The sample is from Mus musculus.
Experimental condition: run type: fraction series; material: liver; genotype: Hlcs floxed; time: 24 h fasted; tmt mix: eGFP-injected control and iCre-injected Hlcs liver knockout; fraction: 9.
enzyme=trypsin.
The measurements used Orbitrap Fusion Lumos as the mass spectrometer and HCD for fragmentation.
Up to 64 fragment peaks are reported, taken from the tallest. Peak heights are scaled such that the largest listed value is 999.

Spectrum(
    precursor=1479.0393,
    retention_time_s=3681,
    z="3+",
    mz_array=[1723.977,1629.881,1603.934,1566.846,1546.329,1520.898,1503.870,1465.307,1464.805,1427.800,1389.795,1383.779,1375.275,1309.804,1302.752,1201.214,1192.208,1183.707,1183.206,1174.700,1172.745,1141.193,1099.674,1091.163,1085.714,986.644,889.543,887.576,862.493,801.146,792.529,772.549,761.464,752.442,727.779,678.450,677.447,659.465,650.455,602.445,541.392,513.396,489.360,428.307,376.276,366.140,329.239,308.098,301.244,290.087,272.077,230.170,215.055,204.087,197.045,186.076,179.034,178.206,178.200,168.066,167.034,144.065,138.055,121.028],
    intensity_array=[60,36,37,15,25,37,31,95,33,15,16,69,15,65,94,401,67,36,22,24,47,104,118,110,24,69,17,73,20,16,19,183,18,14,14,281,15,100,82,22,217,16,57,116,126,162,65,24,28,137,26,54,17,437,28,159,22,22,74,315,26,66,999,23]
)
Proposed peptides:
1. (tmt)-VVLHPN(HexNAc4Hex5NeuGc2)HSVVDIGLIK(tmt)	90%
PTMs: a TMT 6/10/11-plex tag on the N-terminus, an N-glycan of composition HexNAc4Hex5NeuGc2 on N6 and a TMT 6/10/11-plex tag on K16
Formula: C180[13C]8H310N30[15N]2O88
Calculated monoisotopic mass: 4434.0975 Da
Mass error: -0.3 ppm
Cleavages seen: 14 of 15
From protein: Haptoglobin (Hp, Q61646)
Position in protein: 177-192
Measured neutral mass: 4434.096 Da
Assigned peaks:
- oxonium HexNAc fragment, 138.06
- oxonium HexNAc fragment, 144.07
- oxonium HexNAc-2H2O, 168.07
- oxonium HexNAc-H2O, 186.08
- oxonium HexNAc, 204.09
- tag ion, 230.17
- oxonium NeuGc-H2O, 290.09
- a1, 301.24
- oxonium NeuGc, 308.10
- b1, 329.24
- oxonium HexHexNAc, 366.14
- y1, 376.28
- b2, 428.31
- y2, 489.36
- a3, 513.40
- b3, 541.39
- y3, 602.45
- a4, 650.46
- y4, 659.47
- b4, 678.45
- y12-17^2, 752.44
- y5, 772.55
- Y1^3, 801.15
- y6, 887.58
- b6, 889.54
- y7, 986.64
- y8, 1085.71
- Y0^2, 1099.67
- y9, 1172.75
- Y1^2, 1201.21
- Y2^2, 1302.75
- y10, 1309.80
- Y3^2, 1383.78
- Y4^2, 1464.81
- Y4^2 13C, 1465.31
- y12-17, 1503.87
- y12, 1520.90